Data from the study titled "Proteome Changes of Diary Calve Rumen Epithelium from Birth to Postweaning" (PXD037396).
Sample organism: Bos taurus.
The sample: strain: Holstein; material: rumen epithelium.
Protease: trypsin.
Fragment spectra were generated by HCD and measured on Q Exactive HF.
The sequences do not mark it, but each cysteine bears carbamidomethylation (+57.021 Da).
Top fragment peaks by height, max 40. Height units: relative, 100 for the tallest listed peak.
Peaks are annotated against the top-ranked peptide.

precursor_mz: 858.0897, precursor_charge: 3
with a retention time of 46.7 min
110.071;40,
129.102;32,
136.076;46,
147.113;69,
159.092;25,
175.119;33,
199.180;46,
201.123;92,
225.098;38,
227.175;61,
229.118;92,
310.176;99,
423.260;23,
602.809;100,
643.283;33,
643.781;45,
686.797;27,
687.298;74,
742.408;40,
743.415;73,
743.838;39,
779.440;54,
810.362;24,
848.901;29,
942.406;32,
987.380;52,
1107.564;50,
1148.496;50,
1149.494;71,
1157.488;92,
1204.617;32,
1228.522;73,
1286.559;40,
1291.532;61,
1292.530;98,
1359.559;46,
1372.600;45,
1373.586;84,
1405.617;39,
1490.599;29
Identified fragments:
y1+ +R: 175.119
y7+: 779.440
y10+ +PAC: 1107.564
y11+ +P: 1204.617
y11++: 602.809
b2+ +LI: 227.175
b7+: 742.408
a2+: 199.180
imm H: 110.071
imm W: 159.092
Ranking:
1) LIDALESHSDTWPPACPPLEPAR - 0.90
Precursor error: +1.7 ppm
Bonds covered: 6 of 22
Protein match: Sulfhydryl oxidase (QSOX1, F1MM32)
Position in protein: 151-173
Organism: Bos taurus
Measured neutral mass: 2571.247 Da
Order taken from the database: D3-S7, H8-W12, P14-C16, P17-A22
Further peaks fit a co-eluting peptide: LLMMAGIDDCYTSAR (2+, m/z 858.89): y8+ 987.380, y10+ 1157.488, y11+ 1228.522, y12+ 1359.559, y13+ 1490.599